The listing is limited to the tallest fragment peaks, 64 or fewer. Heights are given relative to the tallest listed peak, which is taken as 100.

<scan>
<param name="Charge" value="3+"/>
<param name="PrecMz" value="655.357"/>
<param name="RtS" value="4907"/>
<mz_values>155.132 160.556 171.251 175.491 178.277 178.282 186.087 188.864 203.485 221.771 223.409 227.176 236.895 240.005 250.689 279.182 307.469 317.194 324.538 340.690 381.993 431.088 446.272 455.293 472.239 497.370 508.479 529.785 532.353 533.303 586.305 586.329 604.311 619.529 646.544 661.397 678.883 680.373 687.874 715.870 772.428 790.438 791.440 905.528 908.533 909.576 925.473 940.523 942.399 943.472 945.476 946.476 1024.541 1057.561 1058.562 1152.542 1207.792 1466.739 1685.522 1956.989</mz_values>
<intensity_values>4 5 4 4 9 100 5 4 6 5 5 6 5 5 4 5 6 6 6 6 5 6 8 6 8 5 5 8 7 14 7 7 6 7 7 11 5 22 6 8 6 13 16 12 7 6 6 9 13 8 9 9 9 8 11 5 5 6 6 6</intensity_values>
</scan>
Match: GQIGVVQQDVFLFSGTLR
Match probability: 90%
Formula: C89H142N24O26
Calculated mass: 1963.0527 Da
Bonds covered: 6 of 17
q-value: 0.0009
Neutral mass: 1963.049 Da
Stretches of unproven order: G1-Q2, I3-D9, F11-L12, G15-R18
Assigned peaks:
680.373 y6
533.303 y5
940.523 y8
1024.541 b10
446.272 y4
925.473 b9
340.690 y6^2
186.087 b2

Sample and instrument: The sample derives from Bacillus subtilis subsp. subtilis str. 168. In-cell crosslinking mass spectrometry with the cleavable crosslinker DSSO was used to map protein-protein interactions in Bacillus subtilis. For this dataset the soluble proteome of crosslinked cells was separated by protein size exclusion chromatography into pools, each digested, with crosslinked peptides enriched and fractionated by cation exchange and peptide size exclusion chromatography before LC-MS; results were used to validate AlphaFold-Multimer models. Recorded for this sample: strain: 168; material: cells, soluble proteome; treatment: in-cell crosslinking with DSSO; extract: crosslinked peptides enriched by cation exchange and size exclusion chromatography. Protease for the digest: trypsin. Measured on Orbitrap Fusion Lumos.